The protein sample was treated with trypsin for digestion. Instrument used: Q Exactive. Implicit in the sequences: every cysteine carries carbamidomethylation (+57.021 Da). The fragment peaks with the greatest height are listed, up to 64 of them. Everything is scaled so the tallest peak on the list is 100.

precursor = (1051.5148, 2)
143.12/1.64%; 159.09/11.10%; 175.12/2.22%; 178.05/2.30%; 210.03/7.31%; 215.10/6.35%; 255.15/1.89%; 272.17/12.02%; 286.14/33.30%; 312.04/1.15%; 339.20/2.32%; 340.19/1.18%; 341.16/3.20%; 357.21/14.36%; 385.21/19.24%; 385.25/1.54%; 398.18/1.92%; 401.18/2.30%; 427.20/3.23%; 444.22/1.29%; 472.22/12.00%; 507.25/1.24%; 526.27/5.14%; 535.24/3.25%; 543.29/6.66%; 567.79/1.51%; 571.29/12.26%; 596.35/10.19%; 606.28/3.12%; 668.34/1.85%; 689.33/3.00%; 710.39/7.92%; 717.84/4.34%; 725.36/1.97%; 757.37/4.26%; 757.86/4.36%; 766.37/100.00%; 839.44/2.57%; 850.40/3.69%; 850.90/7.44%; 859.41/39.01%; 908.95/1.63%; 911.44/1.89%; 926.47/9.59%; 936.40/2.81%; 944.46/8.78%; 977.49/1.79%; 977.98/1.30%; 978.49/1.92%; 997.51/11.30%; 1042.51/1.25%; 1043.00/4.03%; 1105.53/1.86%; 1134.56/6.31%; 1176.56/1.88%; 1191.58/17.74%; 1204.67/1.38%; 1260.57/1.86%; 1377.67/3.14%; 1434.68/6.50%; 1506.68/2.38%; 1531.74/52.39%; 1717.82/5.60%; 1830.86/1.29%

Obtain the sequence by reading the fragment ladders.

The precursor at m/z 1051.5148 with charge 2+ has a neutral mass of 2101.015 Da.

y series, read from the C-terminus, starting from water plus a proton (19.018):
y1 175.12: +156.10 = R
y2 272.17: +97.05 = P
y3 385.25: +113.08 = L/I
y5 596.35: +211.10 = a gap that fits N + P (order open)
y6 710.39: +114.04 = N
y7 839.44: +129.05 = E
y8 926.47: +87.03 = S
y9 997.51: +71.04 = A
y10 1134.56: +137.05 = H
y11 1191.58: +57.02 = G
y12 1377.67: +186.09 = W
y13 1434.68: +57.01 = G
y14 1531.74: +97.06 = P
y15 1717.82: +186.08 = W
Step from the final y ion to the whole peptide (MH+): 384.20 = unidentified residues

b-ion ladder, read starting at the N-terminus, from a single proton (1.007):
b2 215.10: +214.09 = a gap that fits D + V (order open)
b3 286.14: +71.04 = A
b4 385.21: +99.07 = V
b5 571.29: +186.08 = W
b6 668.34: +97.05 = P
b7 725.36: +57.02 = G
b8 911.44: +186.08 = W
b10 1105.53: +194.09 = a gap that fits G + H, or P + P (order open)
b11 1176.56: +71.03 = A
b? 1506.68: +330.12 = unidentified residues
b? 1830.86: +324.18 = unidentified residues
How far from the last b ion to MH+ minus water? 253.15 = a gap that fits P + R (order open)

Partial sequence: <214.09>AVWPGWGHASEN<211.10>LPR. Leu and Ile weigh the same, so both are written L.

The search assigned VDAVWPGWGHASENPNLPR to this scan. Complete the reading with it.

Gap 214.09 -> VD (214.095)
Gap 211.10 -> PN (211.096)
Whole peptide: calculated 2101.013 Da, measured 2101.015.

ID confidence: 0.99
Fragment ions:
159.09	W immonium
175.12	y1
215.10	b2
255.15	y2-NH3
272.17	y2
286.14	b3
341.16	int(WPG)
357.21	a4
385.21	b4
385.25	y3
398.18	int(PGWG)
472.22	int(DAVW)
535.24	int(PGWGH)
543.29	a5
567.79	y10(2+)
571.29	b5
596.35	y5
606.28	int(PGWGHA)
668.34	b6
689.33	y12(2+)
710.39	y6
717.84	y13(2+)
725.36	b7
757.37	y14-H2O(2+)
757.86	y14-NH3(2+)
766.37	y14(2+)
839.44	y7
850.40	y15-H2O(2+)
850.90	y15-NH3(2+)
859.41	y15(2+)
908.95	y16(2+)
911.44	b8
926.47	y8
944.46	y17(2+)
997.51	y9
1042.51	p-H2O(2+)
1043.00	p-NH3(2+)
1105.53	b10
1134.56	y10
1176.56	b11
1191.58	y11
1377.67	y12
1434.68	y13
1506.68	b14
1531.74	y14
1717.82	y15
1830.86	b17